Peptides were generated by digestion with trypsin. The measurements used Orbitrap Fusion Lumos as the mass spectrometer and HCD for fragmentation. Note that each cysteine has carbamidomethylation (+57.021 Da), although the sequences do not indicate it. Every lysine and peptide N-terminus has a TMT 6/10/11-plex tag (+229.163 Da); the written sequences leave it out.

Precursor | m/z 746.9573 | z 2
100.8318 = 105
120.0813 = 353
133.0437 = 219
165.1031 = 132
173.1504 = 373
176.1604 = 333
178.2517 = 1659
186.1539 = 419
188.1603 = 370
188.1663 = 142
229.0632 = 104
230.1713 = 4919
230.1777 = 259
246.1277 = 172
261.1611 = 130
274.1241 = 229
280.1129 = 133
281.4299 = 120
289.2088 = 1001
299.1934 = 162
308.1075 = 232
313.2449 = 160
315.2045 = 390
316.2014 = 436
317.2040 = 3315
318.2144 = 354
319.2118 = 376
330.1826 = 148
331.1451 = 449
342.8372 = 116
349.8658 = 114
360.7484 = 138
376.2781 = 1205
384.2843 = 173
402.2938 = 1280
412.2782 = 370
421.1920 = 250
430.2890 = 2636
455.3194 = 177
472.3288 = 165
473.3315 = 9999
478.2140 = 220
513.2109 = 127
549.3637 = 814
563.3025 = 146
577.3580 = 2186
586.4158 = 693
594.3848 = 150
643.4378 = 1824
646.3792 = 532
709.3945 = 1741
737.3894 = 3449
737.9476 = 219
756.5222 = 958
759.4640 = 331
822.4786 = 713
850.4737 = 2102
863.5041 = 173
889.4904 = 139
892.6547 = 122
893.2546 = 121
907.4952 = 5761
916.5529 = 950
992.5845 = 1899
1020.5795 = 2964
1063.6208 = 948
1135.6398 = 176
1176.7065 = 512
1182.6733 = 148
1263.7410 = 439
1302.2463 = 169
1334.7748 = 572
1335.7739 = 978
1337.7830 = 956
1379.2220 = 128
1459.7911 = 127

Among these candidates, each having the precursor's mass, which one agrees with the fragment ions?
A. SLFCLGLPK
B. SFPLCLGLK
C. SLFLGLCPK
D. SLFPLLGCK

Answer: A
Compare the matched b and y ions: 15 for A, 3 for B, 9 for C and 7 for D.

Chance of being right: 0.99
What each peak is: [(120.0813, "F immonium"), (133.0437, "C(cam) immonium"), (230.1713, "intact tag"), (246.1277, "int. CL-CO"), (261.1611, "int. LF"), (274.1241, "int. CL"), (280.1129, "int. FC-CO"), (289.2088, "a1"), (308.1075, "int. FC"), (317.2040, "b1"), (331.1451, "int. CLG"), (376.2781, "y1"), (402.2938, "a2"), (412.2782, "b2-H2O"), (421.1920, "int. LFC"), (430.2890, "b2"), (455.3194, "y2-H2O"), (473.3315, "y2"), (478.2140, "int. FCLG"), (549.3637, "a3"), (577.3580, "b3"), (586.4158, "y3"), (643.4378, "y4"), (709.3945, "a4"), (737.3894, "b4"), (737.9476, "prec-H2O 2+"), (756.5222, "y5"), (822.4786, "a5"), (850.4737, "b5"), (889.4904, "b6-H2O"), (907.4952, "b6"), (916.5529, "y6"), (992.5845, "a7"), (1020.5795, "b7"), (1063.6208, "y7"), (1176.7065, "y8")]